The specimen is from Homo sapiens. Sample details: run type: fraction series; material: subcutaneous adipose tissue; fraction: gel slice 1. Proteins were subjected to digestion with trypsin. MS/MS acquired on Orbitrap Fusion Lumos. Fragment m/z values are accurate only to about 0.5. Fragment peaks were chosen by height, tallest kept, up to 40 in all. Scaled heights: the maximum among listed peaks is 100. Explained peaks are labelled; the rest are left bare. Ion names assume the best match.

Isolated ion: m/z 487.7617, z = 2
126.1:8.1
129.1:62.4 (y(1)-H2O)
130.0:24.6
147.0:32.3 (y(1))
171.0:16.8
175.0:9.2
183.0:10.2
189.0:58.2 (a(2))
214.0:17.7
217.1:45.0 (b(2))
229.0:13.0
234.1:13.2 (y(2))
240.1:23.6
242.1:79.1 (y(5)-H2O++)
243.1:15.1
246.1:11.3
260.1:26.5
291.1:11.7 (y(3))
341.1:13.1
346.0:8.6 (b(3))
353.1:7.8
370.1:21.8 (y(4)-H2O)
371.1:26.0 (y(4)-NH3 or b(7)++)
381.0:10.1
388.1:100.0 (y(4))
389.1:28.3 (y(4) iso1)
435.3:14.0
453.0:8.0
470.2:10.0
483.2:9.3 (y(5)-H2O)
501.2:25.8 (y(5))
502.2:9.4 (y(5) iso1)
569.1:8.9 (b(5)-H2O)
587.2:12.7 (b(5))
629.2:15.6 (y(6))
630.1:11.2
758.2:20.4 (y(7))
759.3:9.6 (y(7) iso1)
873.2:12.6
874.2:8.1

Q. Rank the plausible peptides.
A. SEEKLPGSK
Est. probability: 99%

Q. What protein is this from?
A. Ankyrin-1 (ANK1, P16157), residues 1646 to 1654.

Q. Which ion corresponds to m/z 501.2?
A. Assignment for m/z 501.2: y(5), i.e. the last 5 residues (LPGSK), charge 1+.

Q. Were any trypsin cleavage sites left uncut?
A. 1 missed, following K4.